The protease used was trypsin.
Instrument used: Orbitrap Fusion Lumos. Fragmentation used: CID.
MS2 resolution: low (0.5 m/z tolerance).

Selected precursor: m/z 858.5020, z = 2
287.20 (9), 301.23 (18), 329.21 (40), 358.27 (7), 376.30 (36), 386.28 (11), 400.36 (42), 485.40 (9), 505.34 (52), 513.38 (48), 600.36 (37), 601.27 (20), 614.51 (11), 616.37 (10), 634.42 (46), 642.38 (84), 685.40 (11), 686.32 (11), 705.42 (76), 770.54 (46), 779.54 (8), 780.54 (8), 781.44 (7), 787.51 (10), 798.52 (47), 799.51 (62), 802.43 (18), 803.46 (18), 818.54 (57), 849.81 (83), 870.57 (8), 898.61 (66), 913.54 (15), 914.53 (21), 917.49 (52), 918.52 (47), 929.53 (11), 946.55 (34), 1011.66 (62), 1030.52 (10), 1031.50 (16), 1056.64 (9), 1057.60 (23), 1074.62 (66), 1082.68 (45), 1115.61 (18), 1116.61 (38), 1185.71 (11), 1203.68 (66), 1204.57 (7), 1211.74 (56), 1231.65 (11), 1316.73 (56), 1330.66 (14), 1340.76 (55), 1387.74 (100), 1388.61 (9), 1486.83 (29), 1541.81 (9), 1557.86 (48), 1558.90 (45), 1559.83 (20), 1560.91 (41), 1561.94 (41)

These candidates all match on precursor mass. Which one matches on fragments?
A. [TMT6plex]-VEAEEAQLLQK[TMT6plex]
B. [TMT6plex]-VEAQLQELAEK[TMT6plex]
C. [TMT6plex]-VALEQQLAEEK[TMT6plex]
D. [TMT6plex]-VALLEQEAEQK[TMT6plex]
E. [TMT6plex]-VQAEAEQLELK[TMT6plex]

[TMT6plex]-VALEQQLAEEK[TMT6plex], candidate C.

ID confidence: very strong, 99%
Ion assignments: 301.23 a1; 329.21 b1; 358.27 y1-H2O; 376.30 y1; 400.36 b2; 485.40 a3; 505.34 y2; 513.38 b3; 614.51 a4; 616.37 y3-H2O; 634.42 y3; 642.38 b4; 685.40 y10-H2O++; 705.42 y4; 770.54 b5; 818.54 y5; 849.81 prec-H2O++; 870.57 a6; 898.61 b6; 929.53 y6-NH3; 946.55 y6; 1011.66 b7; 1056.64 y7-H2O; 1057.60 y7-NH3; 1074.62 y7; 1082.68 b8; 1185.71 y8-H2O; 1203.68 y8; 1204.57 y8 M+1; 1211.74 b9; 1316.73 y9; 1340.76 b10; 1387.74 y10; 1388.61 y10 M+1